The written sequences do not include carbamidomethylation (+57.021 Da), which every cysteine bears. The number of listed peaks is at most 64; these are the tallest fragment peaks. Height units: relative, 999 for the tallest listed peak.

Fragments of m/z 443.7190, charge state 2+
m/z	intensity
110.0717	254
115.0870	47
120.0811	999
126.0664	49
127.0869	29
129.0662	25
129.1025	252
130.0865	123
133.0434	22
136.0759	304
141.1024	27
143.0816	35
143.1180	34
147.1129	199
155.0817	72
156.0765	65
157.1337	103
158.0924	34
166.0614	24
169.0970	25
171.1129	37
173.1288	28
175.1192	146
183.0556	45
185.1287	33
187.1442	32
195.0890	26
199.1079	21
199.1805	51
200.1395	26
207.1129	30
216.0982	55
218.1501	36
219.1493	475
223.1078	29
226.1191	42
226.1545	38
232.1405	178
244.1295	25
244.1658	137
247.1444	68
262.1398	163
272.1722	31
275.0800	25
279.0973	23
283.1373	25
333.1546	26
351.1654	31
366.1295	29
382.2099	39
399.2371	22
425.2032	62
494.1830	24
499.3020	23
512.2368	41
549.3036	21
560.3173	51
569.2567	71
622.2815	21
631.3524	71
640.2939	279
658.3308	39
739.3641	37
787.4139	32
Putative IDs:
1. FVAGSYDK [0.99]
Molecular formula: C41H59N9O13
Precursor mass error: +0.2 ppm
Matched intensity: 61%
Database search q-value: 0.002
Order taken from the database: none
Peak assignments:
120.0811  immonium F
129.0662  internal AG
129.1025  y1-H2O
130.0865  y1-NH3
136.0759  immonium Y
143.1180  internal VA-CO
147.1129  y1
171.1129  internal VA
216.0982  internal AGS
219.1493  a2
244.1295  y2-H2O
247.1444  b2
262.1398  y2
279.0973  internal YD
366.1295  internal SYD
425.2032  y3
512.2368  y4
569.2567  y5
622.2815  y6-H2O
640.2939  y6
739.3641  y7

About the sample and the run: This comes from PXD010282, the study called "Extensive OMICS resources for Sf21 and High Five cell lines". Species in the dataset: Spodoptera frugiperda and Trichoplusia ni. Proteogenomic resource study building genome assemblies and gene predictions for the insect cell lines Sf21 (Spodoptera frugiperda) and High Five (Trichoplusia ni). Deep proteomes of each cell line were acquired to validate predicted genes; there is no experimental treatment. Conditions of this sample: strain: Sf21; material: cells; extract: tryptic peptides, high pH reversed-phase prefractionated; method: MaxQuant Andromeda peak list, HCD FTMS. Proteins were subjected to digestion with trypsin. Fragments with a clear isotope pattern were recalculated as singly charged ions.